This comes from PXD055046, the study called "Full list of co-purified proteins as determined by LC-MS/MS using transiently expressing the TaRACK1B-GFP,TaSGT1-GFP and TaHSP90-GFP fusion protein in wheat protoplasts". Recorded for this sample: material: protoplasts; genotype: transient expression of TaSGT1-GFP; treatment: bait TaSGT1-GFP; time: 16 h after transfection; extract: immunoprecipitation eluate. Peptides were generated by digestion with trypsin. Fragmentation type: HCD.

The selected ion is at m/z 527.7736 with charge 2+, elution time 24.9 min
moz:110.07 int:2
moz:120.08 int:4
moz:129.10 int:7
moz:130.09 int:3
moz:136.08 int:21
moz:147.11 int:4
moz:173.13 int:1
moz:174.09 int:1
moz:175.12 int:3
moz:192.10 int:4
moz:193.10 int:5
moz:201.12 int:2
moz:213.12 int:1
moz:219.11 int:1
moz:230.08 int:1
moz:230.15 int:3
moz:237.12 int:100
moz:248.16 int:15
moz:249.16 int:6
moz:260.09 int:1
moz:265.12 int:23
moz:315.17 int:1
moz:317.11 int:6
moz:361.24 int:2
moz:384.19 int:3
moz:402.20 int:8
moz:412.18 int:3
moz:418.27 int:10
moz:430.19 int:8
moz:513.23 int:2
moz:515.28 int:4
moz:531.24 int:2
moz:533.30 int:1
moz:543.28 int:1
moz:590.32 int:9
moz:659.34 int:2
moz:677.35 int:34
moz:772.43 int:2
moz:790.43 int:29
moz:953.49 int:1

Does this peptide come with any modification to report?
None to report.

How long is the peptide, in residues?
Length: 10 residues.

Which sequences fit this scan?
{"TYISGDGITK": "very strong"}

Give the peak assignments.
y1 147.11
y2 248.16
y3 361.24
y4 418.27
y5 533.30
y6 590.32
y7 677.35
y8 790.43
y9 953.49
b2 265.12
y1-H2O 129.10
y1-NH3 130.09
y2-H2O 230.15
y5-H2O 515.28
y7-H2O 659.34
y8-H2O 772.43
a2 237.12
int IS-CO 173.13
int IS 201.12
int GDG 230.08
int SGD 260.09
int SGDG 317.11
Imm-Y 136.08